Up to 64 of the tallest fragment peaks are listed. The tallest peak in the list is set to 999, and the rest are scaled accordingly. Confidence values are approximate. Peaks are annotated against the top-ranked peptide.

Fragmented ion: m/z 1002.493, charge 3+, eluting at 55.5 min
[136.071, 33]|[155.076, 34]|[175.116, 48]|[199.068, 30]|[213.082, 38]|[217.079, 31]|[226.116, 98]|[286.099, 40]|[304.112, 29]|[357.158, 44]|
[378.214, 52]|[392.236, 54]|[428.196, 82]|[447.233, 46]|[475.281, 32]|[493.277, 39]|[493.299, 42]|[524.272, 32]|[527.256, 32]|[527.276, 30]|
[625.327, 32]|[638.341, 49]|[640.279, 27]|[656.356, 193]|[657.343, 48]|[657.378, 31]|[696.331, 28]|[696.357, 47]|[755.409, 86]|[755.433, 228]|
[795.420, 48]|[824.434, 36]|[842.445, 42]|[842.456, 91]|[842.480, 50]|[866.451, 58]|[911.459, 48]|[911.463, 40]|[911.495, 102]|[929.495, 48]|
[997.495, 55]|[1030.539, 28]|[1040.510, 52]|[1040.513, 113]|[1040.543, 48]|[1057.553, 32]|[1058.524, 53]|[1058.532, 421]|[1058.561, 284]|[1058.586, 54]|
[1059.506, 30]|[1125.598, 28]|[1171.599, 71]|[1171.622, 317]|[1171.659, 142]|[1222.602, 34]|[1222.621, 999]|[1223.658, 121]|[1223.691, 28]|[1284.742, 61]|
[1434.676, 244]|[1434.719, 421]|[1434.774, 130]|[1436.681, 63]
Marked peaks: y1 175.116; y3 524.272; y5 696.357; y6 795.420; y7 866.451; y8 997.495; y11 1222.602; y13 1434.676; b2 493.299; b3 656.356; b4 755.433; b5 842.456; b6 929.495; b7 1058.532; b8 1171.622; b2-H2O 475.281; b3-H2O 638.341; b5-H2O 824.434; b6-H2O 911.463; b7-H2O 1040.513; a7 1030.539; SSE internal 304.112; PGAM internal 357.158; PGAMA internal 428.196
Top candidate: [iTRAQ8plex]-STYVSSELLSTVPDPGAMAVATWYR [almost certain]
Monoisotopic mass: 3004.5159 Da; Backbone bonds with an ion: 15 of 24; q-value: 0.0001; Measured neutral mass: 3004.457 Da; Stretches of unproven order: S1-T2, L9-V12, P13-D14, P15-A17, A21-T22, W23-Y24

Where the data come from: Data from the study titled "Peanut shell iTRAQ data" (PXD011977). The sample was sourced from Arachis hypogaea. Proteins were digested with trypsin. The mass spectrometer used for acquisition was TripleTOF 5600.